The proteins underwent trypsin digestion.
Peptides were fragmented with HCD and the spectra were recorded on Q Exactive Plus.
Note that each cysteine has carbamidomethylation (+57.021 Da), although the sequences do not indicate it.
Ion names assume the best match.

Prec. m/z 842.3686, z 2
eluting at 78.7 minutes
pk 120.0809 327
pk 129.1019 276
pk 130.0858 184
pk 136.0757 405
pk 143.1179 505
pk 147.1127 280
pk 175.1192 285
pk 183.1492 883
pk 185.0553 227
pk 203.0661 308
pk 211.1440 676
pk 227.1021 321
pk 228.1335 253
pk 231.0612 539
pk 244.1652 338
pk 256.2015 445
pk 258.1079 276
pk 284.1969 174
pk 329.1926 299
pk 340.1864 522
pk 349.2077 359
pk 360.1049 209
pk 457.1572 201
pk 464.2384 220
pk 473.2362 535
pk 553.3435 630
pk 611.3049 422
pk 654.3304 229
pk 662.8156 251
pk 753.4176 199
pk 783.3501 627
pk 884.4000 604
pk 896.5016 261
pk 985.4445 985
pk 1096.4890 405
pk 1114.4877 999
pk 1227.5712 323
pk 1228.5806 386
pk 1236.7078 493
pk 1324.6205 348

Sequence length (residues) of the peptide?
It has 15 residues.

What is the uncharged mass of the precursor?
1682.723 Da, i.e. (m/z − 1.00728) × 2.

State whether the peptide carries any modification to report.
Yes - deamidation on N12.

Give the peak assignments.
147.1127 -> y(1) +K | 349.2077 -> y(3) +TT | 464.2384 -> y(4) +N(+0.98) | 611.3049 -> y(5) +F | 783.3501 -> y(7) +GD | 884.4000 -> y(8) +T | 985.4445 -> y(9) +T | 1114.4877 -> y(10) +E | 1227.5712 -> y(11) +L | 1324.6205 -> y(12) +P | 662.8156 -> y(12)(2+) | 231.0612 -> b(2) +DD | 360.1049 -> b(3) +E | 457.1572 -> b(4) +P | 129.1019 -> y(1)-18 | 130.0858 -> y(1)-17 | 1096.4890 -> y(10)-18 | 203.0661 -> a(2) | 183.1492 -> internal PL-28 | 211.1440 -> internal PL | 227.1021 -> internal EP | 340.1864 -> internal EPL | 120.0809 -> immonium F | 1228.5806 -> y(11) isotope

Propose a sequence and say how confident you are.
DDEPLETTGDFN(+0.98)TTK
Conf.: near certain
Runners-up: none